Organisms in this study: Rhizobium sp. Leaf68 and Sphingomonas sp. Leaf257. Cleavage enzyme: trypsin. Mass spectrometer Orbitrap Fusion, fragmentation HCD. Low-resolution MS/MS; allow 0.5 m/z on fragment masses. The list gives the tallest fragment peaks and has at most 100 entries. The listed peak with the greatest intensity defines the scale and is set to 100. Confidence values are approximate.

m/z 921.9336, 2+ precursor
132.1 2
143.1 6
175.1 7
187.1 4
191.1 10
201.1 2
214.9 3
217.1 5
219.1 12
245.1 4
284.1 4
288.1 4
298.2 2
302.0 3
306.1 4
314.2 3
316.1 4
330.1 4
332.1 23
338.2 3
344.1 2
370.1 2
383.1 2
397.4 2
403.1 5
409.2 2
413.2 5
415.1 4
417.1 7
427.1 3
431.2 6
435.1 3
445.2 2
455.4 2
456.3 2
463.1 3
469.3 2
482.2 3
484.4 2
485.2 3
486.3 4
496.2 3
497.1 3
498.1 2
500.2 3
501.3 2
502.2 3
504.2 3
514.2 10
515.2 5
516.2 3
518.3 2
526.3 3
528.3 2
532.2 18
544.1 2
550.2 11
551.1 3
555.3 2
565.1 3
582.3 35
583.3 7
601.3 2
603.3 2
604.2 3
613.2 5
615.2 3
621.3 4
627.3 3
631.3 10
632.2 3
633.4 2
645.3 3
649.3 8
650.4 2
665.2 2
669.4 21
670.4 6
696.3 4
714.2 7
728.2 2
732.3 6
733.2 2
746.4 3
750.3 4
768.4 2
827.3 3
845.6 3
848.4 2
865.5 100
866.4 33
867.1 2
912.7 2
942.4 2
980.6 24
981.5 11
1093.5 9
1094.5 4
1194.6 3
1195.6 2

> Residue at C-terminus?
R, arginine.

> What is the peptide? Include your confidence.
1) SMSEDVTLDPVSPFYR (0.99)

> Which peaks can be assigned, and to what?
865.5 = y7; 582.3 = y4; 866.4 = y7 13C; 980.6 = y8; 669.4 = y5; 532.2 = b5-H2O; 219.1 = b2; 550.2 = b5; 981.5 = y8 13C; 191.1 = a2; 631.3 = b6-H2O; 1093.5 = y9; 649.3 = b6; 583.3 = y4 13C; 417.1 = b4-H2O; 175.1 = y1; 670.4 = y5 13C; 732.3 = b7-H2O; 1094.5 = y9 13C; 621.3 = a6; 288.1 = b3-H2O; 306.1 = b3; 750.3 = b7; 485.2 = y3; 1194.6 = y10; 338.2 = y2; 551.1 = b5 13C; 435.1 = b4; 632.2 = b6-H2O 13C; 201.1 = b2-H2O; 733.2 = b7-H2O 13C; 848.4 = y7-NH3; 650.4 = b6 13C; 1195.6 = y10 13C; 768.4 = y6

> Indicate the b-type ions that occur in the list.
b2, b3, b4, b5, b6 and b7.

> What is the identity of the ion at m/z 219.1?
For m/z 219.1, the assignment is b2: the first 2 residues (SM), charge 1+.

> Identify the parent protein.
Phytoene dehydrogenase (HKX05_00510, A0A7Y7QWS8, Sphingomonas sanguinis), residues 73 to 88.